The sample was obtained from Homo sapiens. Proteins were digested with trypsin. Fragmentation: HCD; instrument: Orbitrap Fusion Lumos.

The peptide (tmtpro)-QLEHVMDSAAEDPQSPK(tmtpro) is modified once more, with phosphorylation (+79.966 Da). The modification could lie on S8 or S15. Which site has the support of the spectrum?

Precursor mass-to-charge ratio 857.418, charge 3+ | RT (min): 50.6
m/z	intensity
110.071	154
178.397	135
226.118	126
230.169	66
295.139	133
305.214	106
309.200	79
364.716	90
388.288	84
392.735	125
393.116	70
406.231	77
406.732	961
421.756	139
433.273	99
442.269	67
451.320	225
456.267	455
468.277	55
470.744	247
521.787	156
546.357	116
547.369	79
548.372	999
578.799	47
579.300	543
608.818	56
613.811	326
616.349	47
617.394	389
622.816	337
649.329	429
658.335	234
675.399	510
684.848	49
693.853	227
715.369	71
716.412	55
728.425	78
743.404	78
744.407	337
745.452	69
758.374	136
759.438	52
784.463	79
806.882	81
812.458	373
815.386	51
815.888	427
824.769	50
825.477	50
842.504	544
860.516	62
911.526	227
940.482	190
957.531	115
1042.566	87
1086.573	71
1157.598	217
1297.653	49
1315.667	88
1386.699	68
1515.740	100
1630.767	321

Answer: S15 ((tmtpro)-QLEHVMDSAAEDPQS(ph)PK(tmtpro)). With the modification on S15 there is a fit to b8^2 at 622.816, b12^2 at 815.888 and b12 at 1630.767; with it on S8 there is not.

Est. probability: 99%
Peaks accounted for: 451.320 [y1]; 548.372 [y2]; 715.369 [y3]; 940.482 [y5]; 470.744 [y5^2]; 433.273 [b1]; 546.357 [b2]; 675.399 [b3]; 812.458 [b4]; 406.732 [b4^2]; 911.526 [b5]; 456.267 [b5^2]; 1042.566 [b6]; 521.787 [b6^2]; 1157.598 [b7]; 579.300 [b7^2]; 622.816 [b8^2]; 1315.667 [b9]; 658.335 [b9^2]; 1386.699 [b10]; 693.853 [b10^2]; 1515.740 [b11]; 758.374 [b11^2]; 1630.767 [b12]; 815.888 [b12^2]; 617.394 [y3-H3PO4]; 309.200 [y3-H3PO4^2]; 745.452 [y4-H3PO4]; 842.504 [y5-H3PO4]; 421.756 [y5-H3PO4^2]; 957.531 [y6-H3PO4]; 1086.573 [y7-H3PO4]; 613.811 [b8-H2O^2]; 1297.653 [b9-H2O]; 649.329 [b9-H2O^2]; 684.848 [b10-H2O^2]; 806.882 [b12-H2O^2]; 784.463 [a4]; 226.118 [int PQ]; 393.116 [int PQS(ph)]; 110.071 [imm. H]; 305.214 [cleaved tag]